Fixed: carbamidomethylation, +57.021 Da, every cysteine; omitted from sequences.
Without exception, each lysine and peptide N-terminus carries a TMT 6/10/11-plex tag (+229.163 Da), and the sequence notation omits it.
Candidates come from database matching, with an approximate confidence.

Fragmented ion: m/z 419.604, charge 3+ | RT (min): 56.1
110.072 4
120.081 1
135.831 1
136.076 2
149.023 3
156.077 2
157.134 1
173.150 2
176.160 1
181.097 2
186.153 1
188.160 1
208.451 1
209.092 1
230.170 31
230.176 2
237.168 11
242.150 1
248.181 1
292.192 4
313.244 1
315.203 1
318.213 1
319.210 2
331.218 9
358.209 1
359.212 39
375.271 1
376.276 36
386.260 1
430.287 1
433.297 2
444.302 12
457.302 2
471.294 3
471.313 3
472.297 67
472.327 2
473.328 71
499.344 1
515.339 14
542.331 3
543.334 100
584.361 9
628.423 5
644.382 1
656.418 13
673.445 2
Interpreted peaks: whole tag (230.17) | y2(2+) (237.17) | internal-LQ (242.15) | a1 (331.22) | b1 (359.21) | y1 (376.28) | a2 (444.30) | b2 (472.30) | y2 (473.33) | a3 (515.34) | b3 (543.33) | y3-NH3 (584.36) | a4 (628.42) | b4 (656.42)
Peptide: ELALQPK
Chance of being right: 99%
Elemental formula: C52[13C]8H103N11[15N]2O15
Calculated mass: 1255.7906 Da
Explained intensity: 87%
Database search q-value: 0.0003
Protein's organism: Homo sapiens
Precursor neutral mass: 1255.790 Da

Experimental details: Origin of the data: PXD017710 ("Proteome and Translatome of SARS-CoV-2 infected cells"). The sample comes from Homo sapiens. The protease here was trypsin. Measured on Q Exactive HF (HCD).